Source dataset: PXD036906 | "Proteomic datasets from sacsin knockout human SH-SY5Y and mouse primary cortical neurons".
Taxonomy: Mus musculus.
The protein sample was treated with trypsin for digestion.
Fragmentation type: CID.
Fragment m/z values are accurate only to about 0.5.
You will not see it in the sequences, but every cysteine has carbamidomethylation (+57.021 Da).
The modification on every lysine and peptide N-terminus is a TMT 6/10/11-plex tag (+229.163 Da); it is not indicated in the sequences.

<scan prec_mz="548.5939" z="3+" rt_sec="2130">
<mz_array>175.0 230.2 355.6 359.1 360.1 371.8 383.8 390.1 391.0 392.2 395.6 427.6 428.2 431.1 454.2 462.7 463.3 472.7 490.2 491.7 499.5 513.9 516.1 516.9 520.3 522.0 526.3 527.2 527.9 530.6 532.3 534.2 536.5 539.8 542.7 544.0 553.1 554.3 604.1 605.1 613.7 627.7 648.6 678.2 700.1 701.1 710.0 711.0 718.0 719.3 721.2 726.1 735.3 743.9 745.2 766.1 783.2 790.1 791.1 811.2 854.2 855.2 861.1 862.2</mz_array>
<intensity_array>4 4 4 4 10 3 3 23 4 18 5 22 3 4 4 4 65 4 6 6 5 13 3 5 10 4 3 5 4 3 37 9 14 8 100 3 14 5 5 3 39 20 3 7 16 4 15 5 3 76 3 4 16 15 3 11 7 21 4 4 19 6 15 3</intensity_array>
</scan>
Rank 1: EMNDAAT(-18.01)FYTNR
Certainty: high, 90%
Mods: dehydration on T7
Chemical formula: C68[13C]4H107N18[15N]O23S
Monoisotopic mass: 1642.7612 Da
Precursor mass error: -0.8 ppm
Explained intensity: 64%
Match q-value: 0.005
From protein: Adenylyl cyclase-associated protein 2 (Cap2, Q9CYT6)
Protein positions: 158-169
Taxon: Mus musculus
Observed mass: 1642.760 Da
Residues the ladder does not order: T10-N11
Ion assignments: y(1) (175.0) | b(1) (359.1) | b(4)²⁺ (360.1) | y(3) (390.1) | y(3)+i (391.0) | y(6)²⁺ (392.2) | y(7)²⁺ (427.6) | y(8)²⁺ (463.3) | b(2) (490.2) | precursor-H2O³⁺ (542.7) | y(4) (553.1) | y(4)+i (554.3) | b(3) (604.1) | b(9)²⁺ (627.7) | y(5) (700.1) | b(4) (719.3) | b(11)²⁺ (735.3) | y(6)-NH3 (766.1) | y(6) (783.2) | b(5) (790.1) | b(5)+i (791.1) | y(7) (854.2) | y(7)+i (855.2) | b(6) (861.1) | b(6)+i (862.2)